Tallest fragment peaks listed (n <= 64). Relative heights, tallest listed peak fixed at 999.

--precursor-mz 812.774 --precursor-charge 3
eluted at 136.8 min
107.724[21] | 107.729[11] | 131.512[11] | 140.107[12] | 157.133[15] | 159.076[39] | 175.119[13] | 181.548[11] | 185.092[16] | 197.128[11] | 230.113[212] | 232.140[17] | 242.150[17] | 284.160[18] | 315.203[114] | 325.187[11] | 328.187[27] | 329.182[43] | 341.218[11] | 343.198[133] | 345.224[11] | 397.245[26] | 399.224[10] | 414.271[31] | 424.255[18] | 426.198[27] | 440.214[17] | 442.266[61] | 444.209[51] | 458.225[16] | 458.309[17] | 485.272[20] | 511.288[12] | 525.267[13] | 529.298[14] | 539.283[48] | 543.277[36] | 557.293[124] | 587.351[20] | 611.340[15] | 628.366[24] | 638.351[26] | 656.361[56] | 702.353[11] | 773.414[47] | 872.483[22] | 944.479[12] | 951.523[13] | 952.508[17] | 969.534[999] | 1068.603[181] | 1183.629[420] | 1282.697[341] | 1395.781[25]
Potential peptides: none found

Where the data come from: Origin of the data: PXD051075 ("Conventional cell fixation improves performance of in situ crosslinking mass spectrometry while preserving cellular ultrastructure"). Species in the dataset: Escherichia coli and Homo sapiens. The sample: strain: A549; material: cells; treatment: 4% formaldehyde fixation; dose: 1 mM labeling reagent; time: 30 min labeling; medium: Ham's F-12K with 10% FBS. The digest was prepared with trypsin. Fragmentation by HCD; spectra measured on Orbitrap Eclipse.